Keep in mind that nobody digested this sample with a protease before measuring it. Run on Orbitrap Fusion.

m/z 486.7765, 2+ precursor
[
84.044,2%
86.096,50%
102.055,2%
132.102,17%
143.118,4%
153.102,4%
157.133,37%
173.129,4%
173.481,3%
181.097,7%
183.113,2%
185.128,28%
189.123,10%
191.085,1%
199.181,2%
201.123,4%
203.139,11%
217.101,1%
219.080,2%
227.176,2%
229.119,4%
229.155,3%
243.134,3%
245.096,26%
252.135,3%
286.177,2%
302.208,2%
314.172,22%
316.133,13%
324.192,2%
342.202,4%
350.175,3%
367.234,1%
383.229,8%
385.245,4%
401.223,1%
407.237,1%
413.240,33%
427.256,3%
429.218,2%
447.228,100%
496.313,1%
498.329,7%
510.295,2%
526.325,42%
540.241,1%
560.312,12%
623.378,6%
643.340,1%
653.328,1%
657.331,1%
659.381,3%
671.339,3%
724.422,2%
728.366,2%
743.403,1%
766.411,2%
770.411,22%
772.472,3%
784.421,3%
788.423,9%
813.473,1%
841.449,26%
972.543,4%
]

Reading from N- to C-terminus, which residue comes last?
Leucine or isoleucine, L/I.

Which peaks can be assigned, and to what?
{"y4": 447.228, "immonium L/I": 86.096, "b5": 526.325, "a2": 157.133, "b4": 413.240, "b2": 185.128, "b8": 841.449, "int(PM(ox))": 245.096, "b3": 314.172, "b7": 770.411, "y1": 132.102, "int(PM(ox)A)": 316.133, "y5": 560.312, "y2": 203.139, "y7": 788.423, "y4-CH4SO": 383.229, "a5": 498.329, "b6": 623.378, "p": 972.543, "int(EV)": 229.119, "int(EV-CO)": 201.123, "a4": 385.245, "int(LEV)": 342.202, "int(LE)": 243.134, "y6": 659.381, "y3": 350.175, "y4-H2O": 429.218, "int(M(ox)A)": 219.080, "y7-CH4SO": 724.422, "immonium E": 102.055, "int(LEV-H2O)": 324.192, "a3": 286.177, "immonium E-H2O": 84.044, "int(PM(ox)-CO)": 217.101, "y5-CH4SO": 496.313, "int(M(ox)A-CO)": 191.085}

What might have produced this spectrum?
ALEVIPM(ox)AL (secure, 99%)